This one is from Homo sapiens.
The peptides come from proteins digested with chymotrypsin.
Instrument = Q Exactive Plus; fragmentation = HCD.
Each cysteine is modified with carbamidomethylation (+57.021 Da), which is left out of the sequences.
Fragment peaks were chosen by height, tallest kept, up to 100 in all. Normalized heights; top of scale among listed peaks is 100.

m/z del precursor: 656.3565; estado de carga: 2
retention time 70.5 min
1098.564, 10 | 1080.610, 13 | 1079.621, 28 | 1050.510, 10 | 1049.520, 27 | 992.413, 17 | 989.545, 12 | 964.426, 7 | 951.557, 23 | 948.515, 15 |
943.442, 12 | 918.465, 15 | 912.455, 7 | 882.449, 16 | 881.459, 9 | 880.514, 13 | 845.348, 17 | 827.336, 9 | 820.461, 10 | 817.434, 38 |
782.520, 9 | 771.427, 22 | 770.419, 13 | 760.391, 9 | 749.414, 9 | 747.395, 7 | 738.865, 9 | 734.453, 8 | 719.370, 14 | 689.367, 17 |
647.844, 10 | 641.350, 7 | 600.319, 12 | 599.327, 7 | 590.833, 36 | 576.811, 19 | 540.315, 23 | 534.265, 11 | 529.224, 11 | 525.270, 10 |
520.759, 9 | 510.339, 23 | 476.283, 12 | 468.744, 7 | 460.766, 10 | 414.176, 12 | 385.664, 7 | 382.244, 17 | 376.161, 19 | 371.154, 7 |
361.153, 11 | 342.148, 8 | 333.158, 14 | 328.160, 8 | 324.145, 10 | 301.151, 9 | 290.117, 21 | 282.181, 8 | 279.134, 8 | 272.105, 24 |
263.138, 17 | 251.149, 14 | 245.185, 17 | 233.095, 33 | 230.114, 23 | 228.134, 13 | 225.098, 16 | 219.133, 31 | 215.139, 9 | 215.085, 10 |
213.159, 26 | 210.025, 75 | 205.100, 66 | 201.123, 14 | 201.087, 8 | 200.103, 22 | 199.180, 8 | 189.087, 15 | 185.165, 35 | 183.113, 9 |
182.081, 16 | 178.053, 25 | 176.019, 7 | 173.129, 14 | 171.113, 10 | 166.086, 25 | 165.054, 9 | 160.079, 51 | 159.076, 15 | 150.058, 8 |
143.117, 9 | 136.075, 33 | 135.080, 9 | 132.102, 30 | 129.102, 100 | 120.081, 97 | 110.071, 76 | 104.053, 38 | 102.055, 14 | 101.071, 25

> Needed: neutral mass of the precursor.
1310.698 Da, found by subtracting 1.00728 from the m/z and multiplying the difference by 2.

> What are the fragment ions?
imm. Q = 101.071; imm. E = 102.055; imm. M = 104.053; imm. H = 110.071; y1 = 132.102; internal GAA = 200.103; a2 = 205.100; b2-H2O = 215.085; internal TGA = 230.114; b2 = 233.095; y2 = 245.185; b3-H2O = 272.105; b3 = 290.117; internal TGAA = 301.151; a4 = 333.158; b4 = 361.153; y3 = 382.244; b5-H2O = 414.176; y8²⁺ = 476.283; y4 = 510.339; b10²⁺ = 534.265; y10²⁺ = 540.315; y11²⁺ = 590.833; precursor-NH3²⁺ = 647.844; y6-NH3 = 734.453; y7 = 880.514; b9-H2O = 912.455; y8 = 951.557; b10-H2O = 1049.520; b10-NH3 = 1050.510; y10 = 1079.621

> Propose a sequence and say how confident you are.
MTGAAEQIKHIL (99%)

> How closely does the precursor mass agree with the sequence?
The error is -2.4 ppm, given a calculated m/z of 656.3581.